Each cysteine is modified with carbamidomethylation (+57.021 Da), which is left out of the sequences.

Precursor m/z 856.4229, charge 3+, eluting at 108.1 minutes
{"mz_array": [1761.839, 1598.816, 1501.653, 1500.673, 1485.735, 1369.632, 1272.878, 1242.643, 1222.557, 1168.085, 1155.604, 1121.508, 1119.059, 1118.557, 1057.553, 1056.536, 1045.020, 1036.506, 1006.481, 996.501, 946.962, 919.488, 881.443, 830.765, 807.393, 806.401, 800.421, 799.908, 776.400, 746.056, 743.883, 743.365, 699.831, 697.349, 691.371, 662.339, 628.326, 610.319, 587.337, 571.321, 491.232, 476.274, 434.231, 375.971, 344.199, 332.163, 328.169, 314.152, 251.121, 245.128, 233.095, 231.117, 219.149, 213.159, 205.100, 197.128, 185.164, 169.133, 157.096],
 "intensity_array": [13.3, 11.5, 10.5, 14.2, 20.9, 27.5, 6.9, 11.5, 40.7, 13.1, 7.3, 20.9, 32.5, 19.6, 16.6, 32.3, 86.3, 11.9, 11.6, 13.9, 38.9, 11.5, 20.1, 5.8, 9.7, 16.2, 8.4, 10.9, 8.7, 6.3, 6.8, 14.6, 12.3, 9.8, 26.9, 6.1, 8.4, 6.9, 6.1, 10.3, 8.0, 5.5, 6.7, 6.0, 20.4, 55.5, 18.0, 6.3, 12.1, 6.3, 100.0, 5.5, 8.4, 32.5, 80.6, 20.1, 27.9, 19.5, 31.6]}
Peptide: TMVFPVMYLNESVHIDKETASR (prob. 0.99)
PTMs: none
Formula: C113H179N29O35S2
Mass error: -3.5 ppm
Matched intensity: 65%
Bonds covered: 15 of 21
Source protein: Lysosome membrane protein 2 (SCARB2, Q14108)
Position in protein: 403-424
Species: Homo sapiens
Neutral mass: 2566.247 Da
Stretches of unproven order: T1-M2, N10-E11, K17-E18, T19-R22
Peak annotations: 169.13: int PV-28, 197.13: int PV, 205.10: a2, 231.12: int MV, 233.10: b2, 245.13: y2-17, 314.15: b3-18, 328.17: int PVM, 332.16: b3, 434.23: y4, 491.23: int PVMY, 691.37: y6, 743.37: y13(2+), 799.91: y14(2+), 806.40: b7, 881.44: b15(2+), 919.49: y8, 946.96: y16(2+), 996.50: y17(2+), 1036.51: y18-17(2+), 1045.02: y18(2+), 1056.54: y9, 1118.56: y19(2+), 1119.06: y19(2+)+i, 1155.60: y10, 1168.09: y20(2+), 1242.64: y11, 1485.74: y13, 1598.82: y14, 1761.84: b15
Probably mixed in: VLMFTDTENWEISK/2 at m/z 856.91, with 213.16: b2, 344.20: b3, 1006.48: y8, 1121.51: y9, 1222.56: y10, 1369.63: y11, 1500.67: y12

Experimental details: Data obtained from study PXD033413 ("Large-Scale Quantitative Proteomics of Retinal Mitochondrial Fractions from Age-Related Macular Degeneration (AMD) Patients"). Source species: Homo sapiens. Recorded for this sample: material: retinal pigment epithelium, organelle-enriched fraction; clinical group: early AMD (Minnesota Grading System stage 2). Proteins were proteolysed with trypsin. The experiment used Orbitrap Fusion Lumos as its mass spectrometer.